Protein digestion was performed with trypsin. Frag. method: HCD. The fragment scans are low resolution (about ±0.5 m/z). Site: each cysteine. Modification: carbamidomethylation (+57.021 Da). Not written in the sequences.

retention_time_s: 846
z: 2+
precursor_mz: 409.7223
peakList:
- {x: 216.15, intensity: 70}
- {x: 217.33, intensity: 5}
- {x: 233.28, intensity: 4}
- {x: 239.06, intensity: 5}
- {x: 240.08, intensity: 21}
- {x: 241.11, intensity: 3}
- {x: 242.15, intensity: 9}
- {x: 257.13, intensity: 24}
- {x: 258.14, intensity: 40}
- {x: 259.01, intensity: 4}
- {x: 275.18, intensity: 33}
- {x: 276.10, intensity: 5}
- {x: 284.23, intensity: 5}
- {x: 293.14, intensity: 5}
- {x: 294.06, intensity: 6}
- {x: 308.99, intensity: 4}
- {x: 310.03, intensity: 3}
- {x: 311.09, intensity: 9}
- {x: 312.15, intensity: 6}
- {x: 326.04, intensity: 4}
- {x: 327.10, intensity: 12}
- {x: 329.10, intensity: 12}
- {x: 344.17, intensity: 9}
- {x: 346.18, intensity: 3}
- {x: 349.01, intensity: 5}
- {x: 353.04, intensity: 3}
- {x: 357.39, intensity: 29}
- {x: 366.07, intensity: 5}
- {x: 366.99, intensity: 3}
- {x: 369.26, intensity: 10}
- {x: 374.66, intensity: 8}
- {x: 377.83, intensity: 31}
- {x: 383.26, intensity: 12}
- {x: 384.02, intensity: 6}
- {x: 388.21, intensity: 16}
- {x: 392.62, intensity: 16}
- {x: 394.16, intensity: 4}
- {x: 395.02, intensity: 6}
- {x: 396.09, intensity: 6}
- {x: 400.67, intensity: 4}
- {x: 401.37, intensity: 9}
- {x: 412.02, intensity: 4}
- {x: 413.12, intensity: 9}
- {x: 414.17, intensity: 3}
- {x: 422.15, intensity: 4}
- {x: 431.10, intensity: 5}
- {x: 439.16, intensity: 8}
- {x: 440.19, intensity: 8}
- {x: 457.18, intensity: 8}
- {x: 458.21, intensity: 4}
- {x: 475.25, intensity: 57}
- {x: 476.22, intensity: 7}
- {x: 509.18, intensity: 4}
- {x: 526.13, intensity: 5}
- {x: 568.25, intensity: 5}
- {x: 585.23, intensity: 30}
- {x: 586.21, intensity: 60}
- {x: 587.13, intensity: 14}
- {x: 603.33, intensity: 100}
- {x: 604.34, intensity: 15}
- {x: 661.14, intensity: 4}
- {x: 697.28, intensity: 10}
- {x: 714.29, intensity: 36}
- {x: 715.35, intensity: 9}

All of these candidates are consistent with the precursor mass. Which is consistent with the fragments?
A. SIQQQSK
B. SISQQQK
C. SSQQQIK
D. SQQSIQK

D fits best.

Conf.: very high, 99%
Annotation:
- 216.15: b2
- 257.13: y2-H2O
- 258.14: y2-NH3
- 275.18: y2
- 326.04: b3-H2O
- 327.10: b3-NH3
- 344.17: b3
- 357.39: y6-H2O 2+
- 388.21: y3
- 413.12: b4-H2O
- 431.10: b4
- 475.25: y4
- 476.22: y4 iso1
- 603.33: y5
- 604.34: y5 iso1